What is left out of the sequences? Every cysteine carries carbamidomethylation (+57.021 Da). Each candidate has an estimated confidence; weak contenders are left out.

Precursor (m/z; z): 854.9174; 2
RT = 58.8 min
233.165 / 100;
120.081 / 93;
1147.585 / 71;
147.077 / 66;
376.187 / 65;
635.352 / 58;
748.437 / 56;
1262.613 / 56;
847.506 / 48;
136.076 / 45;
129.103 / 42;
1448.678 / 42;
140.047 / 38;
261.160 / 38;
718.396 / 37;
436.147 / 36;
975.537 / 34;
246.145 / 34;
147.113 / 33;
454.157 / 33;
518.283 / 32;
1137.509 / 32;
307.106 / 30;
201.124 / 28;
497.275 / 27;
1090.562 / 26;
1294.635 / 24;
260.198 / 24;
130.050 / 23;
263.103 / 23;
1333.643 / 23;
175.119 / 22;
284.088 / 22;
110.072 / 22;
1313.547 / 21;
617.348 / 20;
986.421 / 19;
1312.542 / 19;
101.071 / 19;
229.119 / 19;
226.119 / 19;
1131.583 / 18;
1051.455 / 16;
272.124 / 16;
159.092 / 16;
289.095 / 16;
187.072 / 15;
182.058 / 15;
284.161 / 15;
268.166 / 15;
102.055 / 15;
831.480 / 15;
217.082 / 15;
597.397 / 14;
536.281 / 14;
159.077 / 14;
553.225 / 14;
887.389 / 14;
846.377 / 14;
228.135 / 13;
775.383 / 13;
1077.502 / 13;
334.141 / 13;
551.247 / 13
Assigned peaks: 233.165: a2; 120.081: imm. F; 1147.585: y11; 376.187: b3; 1262.613: y12; 129.103: y1-H2O; 1448.678: y14; 261.160: b2; 718.396: y6; 975.537: y9; 147.113: y1; 518.283: y4; 1090.562: y10; 260.198: y2; 1333.643: y13; 617.348: y5; 102.055: imm. E; 831.480: y7; 334.141: FDA internal
Potential peptides:
1. IFDADGN[+0.9840]GSITVEELK 99%
Mods: deamidation on N7
Monoisotopic mass: 1707.8203 Da
Error: -0.0 ppm

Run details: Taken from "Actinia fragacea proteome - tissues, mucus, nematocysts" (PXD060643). Organism of origin: Actinia fragacea. Sample details: extract: SDT buffer protein extract, trypsin digest. Proteins were proteolysed with trypsin. How were the spectra acquired? On Q Exactive HF, using HCD.